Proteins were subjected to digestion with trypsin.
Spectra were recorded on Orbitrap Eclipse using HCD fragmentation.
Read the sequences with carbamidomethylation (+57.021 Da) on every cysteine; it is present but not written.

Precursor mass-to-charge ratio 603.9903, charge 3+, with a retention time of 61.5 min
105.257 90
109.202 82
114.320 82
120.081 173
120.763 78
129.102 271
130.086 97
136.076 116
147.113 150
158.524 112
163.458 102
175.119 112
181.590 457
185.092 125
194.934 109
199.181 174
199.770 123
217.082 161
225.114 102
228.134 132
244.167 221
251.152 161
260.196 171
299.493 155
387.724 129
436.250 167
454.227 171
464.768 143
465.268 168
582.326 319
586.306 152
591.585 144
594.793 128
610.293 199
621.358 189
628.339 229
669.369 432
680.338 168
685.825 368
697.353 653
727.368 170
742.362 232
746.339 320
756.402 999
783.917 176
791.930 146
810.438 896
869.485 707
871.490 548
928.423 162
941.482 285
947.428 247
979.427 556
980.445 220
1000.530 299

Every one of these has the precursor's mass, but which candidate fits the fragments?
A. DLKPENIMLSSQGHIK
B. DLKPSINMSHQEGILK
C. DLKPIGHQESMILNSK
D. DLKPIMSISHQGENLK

A; DLKPENIMLSSQGHIK.

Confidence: 0.99
Annotated peaks:
| m/z | ion |
|---|---|
| 129.102 | y1-H2O |
| 130.086 | y1-NH3 |
| 147.113 | y1 |
| 228.134 | int. NI |
| 251.152 | int. HI |
| 260.196 | y2 |
| 436.250 | b4-H2O |
| 669.369 | y6 |
| 697.353 | b6 |
| 727.368 | y13(2+) |
| 756.402 | y7 |
| 810.438 | b7 |
| 869.485 | y8 |
| 941.482 | b8 |
| 1000.530 | y9 |